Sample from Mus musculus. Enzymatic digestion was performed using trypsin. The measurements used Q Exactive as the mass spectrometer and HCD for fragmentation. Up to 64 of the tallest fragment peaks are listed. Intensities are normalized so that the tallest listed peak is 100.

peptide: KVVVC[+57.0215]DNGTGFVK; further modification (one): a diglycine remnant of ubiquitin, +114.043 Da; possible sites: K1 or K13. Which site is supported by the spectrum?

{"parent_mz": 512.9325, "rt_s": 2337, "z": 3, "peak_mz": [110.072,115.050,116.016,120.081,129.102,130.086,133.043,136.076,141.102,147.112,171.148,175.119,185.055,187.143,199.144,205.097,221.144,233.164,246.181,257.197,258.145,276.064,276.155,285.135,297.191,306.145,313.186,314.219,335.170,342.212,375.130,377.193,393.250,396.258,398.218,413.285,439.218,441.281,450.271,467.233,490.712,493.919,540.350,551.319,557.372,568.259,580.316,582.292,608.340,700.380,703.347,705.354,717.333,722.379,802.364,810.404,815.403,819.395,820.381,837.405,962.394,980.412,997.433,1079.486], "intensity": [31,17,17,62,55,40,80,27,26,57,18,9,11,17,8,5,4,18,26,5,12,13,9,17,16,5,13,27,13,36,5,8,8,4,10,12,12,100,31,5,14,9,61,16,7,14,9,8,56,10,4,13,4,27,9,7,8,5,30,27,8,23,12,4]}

The modification must be on K1, not on K13, to fit y1 at 147.112, b3 at 441.281 and b4 at 540.350. It sits on K1: K[+114.0429]VVVC[+57.0215]DNGTGFVK.

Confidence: firm
Fragment annotation: 120.081 imm F, 129.102 y1-18, 130.086 y1-17, 133.043 imm C(cam), 147.112 y1, 171.148 internal VV-28, 199.144 internal VV, 205.097 internal GF, 221.144 b3^2, 246.181 y2, 276.064 internal C[+57.0215]D, 306.145 internal TGF, 314.219 a2, 342.212 b2, 375.130 internal VC[+57.0215]D, 393.250 y3, 413.285 a3, 441.281 b3, 450.271 y4, 490.712 y9-17^2, 540.350 b4, 551.319 y5, 608.340 y6, 700.380 b5, 705.354 y7-17, 722.379 y7, 815.403 b6, 819.395 y8-18, 820.381 y8-17, 837.405 y8, 980.412 y9-17, 997.433 y9, 1079.486 y10-17